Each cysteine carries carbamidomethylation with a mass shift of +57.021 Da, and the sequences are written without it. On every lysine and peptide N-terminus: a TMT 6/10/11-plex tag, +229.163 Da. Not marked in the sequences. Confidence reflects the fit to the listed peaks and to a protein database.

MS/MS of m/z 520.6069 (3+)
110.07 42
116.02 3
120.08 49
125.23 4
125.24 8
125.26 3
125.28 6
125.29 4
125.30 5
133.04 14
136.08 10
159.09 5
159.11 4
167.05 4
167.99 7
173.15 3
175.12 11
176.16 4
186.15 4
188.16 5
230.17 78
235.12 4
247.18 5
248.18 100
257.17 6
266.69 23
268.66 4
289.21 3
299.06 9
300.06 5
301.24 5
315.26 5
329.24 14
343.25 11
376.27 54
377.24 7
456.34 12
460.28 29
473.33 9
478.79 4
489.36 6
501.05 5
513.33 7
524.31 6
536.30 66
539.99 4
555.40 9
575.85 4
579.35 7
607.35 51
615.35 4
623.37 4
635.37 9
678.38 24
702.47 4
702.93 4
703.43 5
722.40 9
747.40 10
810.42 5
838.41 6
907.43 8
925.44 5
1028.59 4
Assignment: VMFACSVCK
Confidence in the match: fairly confident, 90%
Chemical formula: C62[13C]8H116N14[15N]2O17S3
Calculated mass: 1558.8076 Da
Matched intensity: 52%
Backbone bonds with an ion: 8 of 8
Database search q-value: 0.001
Species: Gadus morhua
Observed mass: 1558.799 Da
Peak identities:
cleaved tag 230.17
y_2 536.30
y_1 376.27
b_3 607.35
immonium F 120.08
b_2 460.28
b_4 678.38
immonium C(cam) 133.04
b_1 329.24
y_3 635.37
y_4 722.40
b_6-H2O 907.43
a_3 579.35
b_5 838.41
a_1 301.24
a_5 810.42
b_6 925.44
y_2^2 268.66

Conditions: Organism: Gadus morhua. The sample: material: liver. Digestion was done with trypsin. Peptides were fragmented with HCD and the spectra were recorded on Q Exactive.